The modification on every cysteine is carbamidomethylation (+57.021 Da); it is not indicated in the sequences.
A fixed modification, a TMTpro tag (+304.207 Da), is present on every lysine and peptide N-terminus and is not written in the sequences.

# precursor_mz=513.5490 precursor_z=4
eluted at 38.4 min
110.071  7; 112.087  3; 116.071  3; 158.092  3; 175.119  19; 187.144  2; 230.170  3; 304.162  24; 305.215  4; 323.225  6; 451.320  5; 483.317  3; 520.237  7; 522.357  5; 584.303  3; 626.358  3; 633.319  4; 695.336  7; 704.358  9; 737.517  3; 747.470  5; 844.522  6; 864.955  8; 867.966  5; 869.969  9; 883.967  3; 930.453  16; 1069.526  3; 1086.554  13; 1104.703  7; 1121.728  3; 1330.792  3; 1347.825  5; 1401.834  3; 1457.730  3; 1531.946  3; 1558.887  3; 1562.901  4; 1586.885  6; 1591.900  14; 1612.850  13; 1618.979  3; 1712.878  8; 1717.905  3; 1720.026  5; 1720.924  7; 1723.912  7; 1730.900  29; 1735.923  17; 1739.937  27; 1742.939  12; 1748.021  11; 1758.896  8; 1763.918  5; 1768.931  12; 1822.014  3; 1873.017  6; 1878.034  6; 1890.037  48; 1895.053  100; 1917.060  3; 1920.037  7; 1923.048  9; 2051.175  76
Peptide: KIDRPEAISEER [near certain, 99%]
Modified residues: only the fixed ones | Formula: C76[13C]14H153N21[15N]4O28 | Theoretical neutral mass: 2050.1668 Da | Matched intensity: 35% | Cleavages seen: 9 of 11 | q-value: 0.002 | Species: Rattus norvegicus | Neutral mass: 2050.167 Da
Peak assignments: 2051.175 = parent; 304.162 = y2; 175.119 = y1; 930.453 = y8; 1086.554 = y9; 1748.021 = b10; 704.358 = y6; 1104.703 = b4-NH3; 520.237 = y4; 1347.825 = b6; 1720.026 = a10; 305.215 = tag ion; 633.319 = y5; 1618.979 = b9; 158.092 = y1-NH3; 626.358 = b11+++; 1330.792 = b6-NH3; 483.317 = b3++; 737.517 = b1; 1531.946 = b8; 112.087 = imm R-NH3; 1121.728 = b4; 1401.834 = b7-NH3; 1069.526 = y9-NH3

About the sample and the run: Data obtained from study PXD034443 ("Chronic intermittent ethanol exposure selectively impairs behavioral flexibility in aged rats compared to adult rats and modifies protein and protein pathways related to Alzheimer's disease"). This one is from Rattus norvegicus. Recorded for this sample: material: hippocampus; time: young adult (8 weeks old at start); tmt mix: ethanol gavage and water gavage rats; fraction: 1. Cleaved with trypsin. Source instrument: Q Exactive HF.